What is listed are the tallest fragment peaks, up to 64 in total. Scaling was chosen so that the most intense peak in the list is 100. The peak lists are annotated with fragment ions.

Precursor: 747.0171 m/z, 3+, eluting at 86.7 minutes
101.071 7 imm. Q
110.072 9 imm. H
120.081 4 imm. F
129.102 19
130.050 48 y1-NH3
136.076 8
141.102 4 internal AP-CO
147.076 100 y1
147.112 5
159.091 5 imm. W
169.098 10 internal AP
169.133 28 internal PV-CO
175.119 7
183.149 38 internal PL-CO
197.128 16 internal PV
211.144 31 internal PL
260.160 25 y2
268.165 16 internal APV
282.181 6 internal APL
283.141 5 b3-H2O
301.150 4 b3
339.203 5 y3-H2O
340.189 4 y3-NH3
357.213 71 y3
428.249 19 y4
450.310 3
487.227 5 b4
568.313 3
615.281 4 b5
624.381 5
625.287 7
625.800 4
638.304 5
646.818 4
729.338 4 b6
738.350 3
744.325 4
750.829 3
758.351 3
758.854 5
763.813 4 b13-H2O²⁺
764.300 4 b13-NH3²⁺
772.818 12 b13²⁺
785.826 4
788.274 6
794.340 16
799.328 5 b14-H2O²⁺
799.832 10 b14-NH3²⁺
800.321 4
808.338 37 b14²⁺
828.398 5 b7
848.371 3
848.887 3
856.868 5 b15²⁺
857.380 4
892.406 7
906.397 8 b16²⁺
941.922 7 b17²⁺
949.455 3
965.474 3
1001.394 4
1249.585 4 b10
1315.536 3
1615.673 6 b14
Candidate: DGKWQNVHFHC[Trioxidation]SGAPVAPLQ 85%
PTMs: trioxidation on C11
Formula: C98H143N29O30S
Calculated monoisotopic mass: 2238.0276 Da
Mass error: +0.8 ppm
Matched intensity: 80%
Cleavages seen: 13 of 19
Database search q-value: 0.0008
Precursor neutral mass: 2238.029 Da

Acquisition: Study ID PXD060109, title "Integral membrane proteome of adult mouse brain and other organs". Species: Mus musculus. Conditions of this sample: genotype: wild type; material: forebrain; extract: integral membrane fraction (carbonate-extracted); time: adult. Protease used: trypsin.